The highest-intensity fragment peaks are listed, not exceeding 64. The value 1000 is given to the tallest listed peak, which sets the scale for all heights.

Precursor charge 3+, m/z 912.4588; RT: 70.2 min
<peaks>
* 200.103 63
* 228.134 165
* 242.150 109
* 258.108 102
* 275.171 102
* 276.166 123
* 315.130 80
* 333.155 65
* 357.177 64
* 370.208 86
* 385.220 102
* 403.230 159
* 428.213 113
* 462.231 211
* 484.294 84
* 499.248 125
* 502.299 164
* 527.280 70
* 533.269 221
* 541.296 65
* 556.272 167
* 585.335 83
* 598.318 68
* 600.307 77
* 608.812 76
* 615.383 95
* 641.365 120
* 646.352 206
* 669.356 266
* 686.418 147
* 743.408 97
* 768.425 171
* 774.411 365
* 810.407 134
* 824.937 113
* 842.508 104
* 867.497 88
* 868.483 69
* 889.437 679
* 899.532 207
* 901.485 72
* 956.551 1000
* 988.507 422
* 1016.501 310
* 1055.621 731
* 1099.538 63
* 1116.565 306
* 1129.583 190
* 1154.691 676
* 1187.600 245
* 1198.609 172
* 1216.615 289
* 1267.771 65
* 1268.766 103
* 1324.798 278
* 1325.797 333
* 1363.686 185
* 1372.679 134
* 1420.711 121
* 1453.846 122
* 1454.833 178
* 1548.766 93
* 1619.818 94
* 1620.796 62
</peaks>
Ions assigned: y2 +TR = 276.166, y4 +GE = 462.231, y5 +A = 533.269, y6 +L = 646.352, y8 +GA = 774.411, y9 +D = 889.437, y10 +V = 988.507, y11 +Q = 1116.565, y12 +A = 1187.600, y14 +GQ = 1372.679, b3 +RLD = 385.220, b4 +V = 484.294, b5 +T = 585.335, b7 +GT = 743.408, b10 +GTD = 1016.501, b11 +L = 1129.583, b12 +S = 1216.615, b12++ = 608.812, b13 +F = 1363.686, b14 +G = 1420.711, b15 +Q = 1548.766, b16 +A = 1619.818, b16++ = 810.407, y11-NH3 = 1099.538, b12-H2O = 1198.609, internal QA = 200.103, internal QV = 228.134, internal GAL = 242.150, internal AGE = 258.108, internal FGQ = 333.155, internal DGAL = 357.177
Rank 1: RLDVTGTGTDLSFGQAQVDGALAGETR 99%
Modified residues: none
Elemental formula: C114H187N35O43
Error: +0.9 ppm
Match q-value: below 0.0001
Source protein: Translocation and assembly module TamB C-terminal domain-containing protein (Pden_2678, A1B5H1)
Protein positions: 839-865
Organism: Paracoccus denitrificans
Neutral mass: 2734.355 Da

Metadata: The origin of the sample is Paracoccus denitrificans SD1. The proteins underwent trypsin digestion. Instrument: Orbitrap Exploris 480; fragmentation: HCD.